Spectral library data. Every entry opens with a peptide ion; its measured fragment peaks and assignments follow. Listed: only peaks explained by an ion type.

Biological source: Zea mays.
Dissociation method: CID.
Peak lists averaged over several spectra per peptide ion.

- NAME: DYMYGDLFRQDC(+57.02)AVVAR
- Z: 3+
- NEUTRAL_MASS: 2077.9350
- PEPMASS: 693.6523
  900.929	53 <y15^2>
  858.337	3 <b7>
  835.408	87 <y14^2>
  818.334	2 <b13^2>
  753.877	100 <y13^2>
  745.359	2 <y13-NH3^2>
  744.869	2 <y13-H2O^2>
  725.865	9 <y12^2 M+1>
  725.368	6 <y12^2>
  702.803	3 <b11^2>
  675.360	5 <y6>
  667.853	13 <y11^2>
  655.978	2 <y16^3 M+2>
  655.654	3 <y16^3 M+1>
  655.310	6 <y16^3>
  630.223	2 <b5>
  611.307	16 <y10^2>
  600.956	23 <y15^3>
  573.199	22 <b4>
  545.200	3 <a4>
  537.776	10 <y9^2>
  515.329	7 <y5>
  467.159	2 <int(MYGD)>
  444.293	8 <y4>
  410.138	50 <b3>
  392.129	5 <b3-H2O>
  338.183	2 <y6^2>
  279.097	93 <b2>
  251.101	95 <a2>
Match confidence: 99%

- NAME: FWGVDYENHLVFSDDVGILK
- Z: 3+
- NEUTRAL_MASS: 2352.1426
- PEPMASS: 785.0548
  1104.025	23 <b19^2>
  1103.524	11 <y19^2>
  1075.542	11 <y10-NH3>
  1047.484	10 <b18^2>
  1010.490	100 <y18^2>
  993.513	22 <y9>
  982.485	22 <y17^2 M+1>
  981.976	11 <y17^2>
  932.448	31 <y16^2>
  874.934	13 <y15^2>
  846.441	10 <y8>
  779.377	9 <p-NH3^3>
  736.016	13 <y19^3>
  729.377	5 <y13^2 M+1>
  728.886	7 <y13^2>
  680.807	14 <b11^2>
  605.269	9 <b5>
  490.238	8 <b4>
  430.300	4 <y4>
  334.149	23 <b2>
  306.155	25 <a2>
Match confidence: 99%

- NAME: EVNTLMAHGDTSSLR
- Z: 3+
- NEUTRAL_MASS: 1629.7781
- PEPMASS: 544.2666
  1074.479	24 <y10>
  943.444	49 <y9>
  872.407	59 <y8>
  735.352	100 <y7>
  701.831	66 <y13^2>
  693.318	32 <y13-NH3^2>
  692.822	22 <y13-H2O^2>
  678.334	19 <y6>
  644.809	35 <y12^2>
  594.285	42 <y11^2>
  563.305	25 <y5>
  537.744	63 <y10^2>
  472.221	14 <y9^2>
  462.263	11 <y4>
  436.708	41 <y8^2>
  426.191	13 <b4-H2O>
  340.140	12 <int(MAH)>
  201.120	13 <a2>
Match confidence: 99%

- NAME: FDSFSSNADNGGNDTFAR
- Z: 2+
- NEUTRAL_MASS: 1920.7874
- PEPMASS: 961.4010
  1338.531	13 <y13>
  1251.527	19 <y12>
  1137.472	41 <y11>
  1119.495	11 <y11-H2O>
  1085.409	32 <b10>
  1066.435	52 <y10>
  971.361	31 <b9>
  954.335	14 <b9-NH3>
  952.873	100 <p-NH3^2>
  951.417	19 <y9>
  856.330	46 <b8>
  839.324	28 <b8-NH3>
  838.343	28 <b8-H2O>
  837.370	45 <y8>
  819.353	16 <y8-H2O>
  780.363	16 <y7>
  767.282	34 <b7-H2O>
  723.327	12 <y6>
  584.225	18 <b5>
  566.215	13 <b5-H2O>
  494.266	45 <y4>
  479.183	10 <b4-H2O>
  437.164	19 <int(DSFS)>
  350.132	12 <b3>
  332.117	30 <b3-H2O>
Match confidence: 99%

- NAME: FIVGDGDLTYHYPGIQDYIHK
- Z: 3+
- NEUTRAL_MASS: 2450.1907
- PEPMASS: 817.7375
  1096.011	100 <y19^2>
  1087.004	6 <y19-H2O^2>
  1070.548	16 <y9>
  1046.478	63 <y18^2>
  1017.968	14 <y17^2>
  960.452	14 <y16^2>
  931.940	4 <y15^2>
  803.396	7 <y6>
  759.355	9 <b14-H2O^2>
  731.010	20 <y19^3>
  691.316	6 <b12^2>
  560.313	9 <y4>
  360.222	9 <b3>
  261.156	23 <b2>
  233.161	29 <a2>
Match confidence: 99%